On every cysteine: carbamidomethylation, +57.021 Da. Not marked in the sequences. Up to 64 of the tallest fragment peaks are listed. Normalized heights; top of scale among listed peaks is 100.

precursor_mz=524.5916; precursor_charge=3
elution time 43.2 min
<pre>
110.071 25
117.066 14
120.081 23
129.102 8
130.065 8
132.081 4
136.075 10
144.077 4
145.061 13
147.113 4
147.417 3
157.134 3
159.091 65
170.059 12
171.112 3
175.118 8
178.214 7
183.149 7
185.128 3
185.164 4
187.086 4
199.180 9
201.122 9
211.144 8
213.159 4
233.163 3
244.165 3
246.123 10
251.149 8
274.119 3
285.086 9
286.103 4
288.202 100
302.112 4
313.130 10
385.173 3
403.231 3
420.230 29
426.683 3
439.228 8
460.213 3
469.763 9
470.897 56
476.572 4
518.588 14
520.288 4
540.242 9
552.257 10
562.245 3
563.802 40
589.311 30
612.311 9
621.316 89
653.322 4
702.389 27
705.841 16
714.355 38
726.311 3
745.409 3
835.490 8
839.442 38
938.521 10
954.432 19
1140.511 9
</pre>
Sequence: GSWDSTVHIWDLR [very strong, 99%]
Modified residues: none
Error: +0.1 ppm
Share of listed intensity explained: 70%
Bonds covered: 11 of 12
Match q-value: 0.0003
Termini: one end was not made by the enzyme
Order not fixed by the main ion series: G1-S2
Peak labels: 288.202: y2, 621.316: y10^2, 159.091: Imm-W, 563.802: y9^2, 714.355: y11^2, 839.442: y6, 589.311: y4, 420.230: y6^2, 702.389: y5, 110.071: Imm-H, 705.841: y11-NH3^2, 117.066: a2, 518.588: prec-H2O^3, 145.061: b2, 938.521: y7, 246.123: internal SW-CO, 313.130: b3-H2O, 552.257: internal HIWD, 612.311: y10-H2O^2, 201.122: internal TV, 469.763: y7^2, 175.118: y1, 251.149: internal HI, 302.112: internal WD, 520.288: y8^2, 476.572: y11^3, 426.683: b8-H2O^2, 274.119: internal SW, 403.231: y3

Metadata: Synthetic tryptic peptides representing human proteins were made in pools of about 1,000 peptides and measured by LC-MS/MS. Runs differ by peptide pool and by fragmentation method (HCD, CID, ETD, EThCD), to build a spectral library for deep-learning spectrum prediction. The sample: run type: standard; material: synthetic tryptic peptide pool. The mass spectrometer used was Orbitrap Fusion ETD, with HCD as the fragmentation method. No biological sample was used; the peptides were synthesised.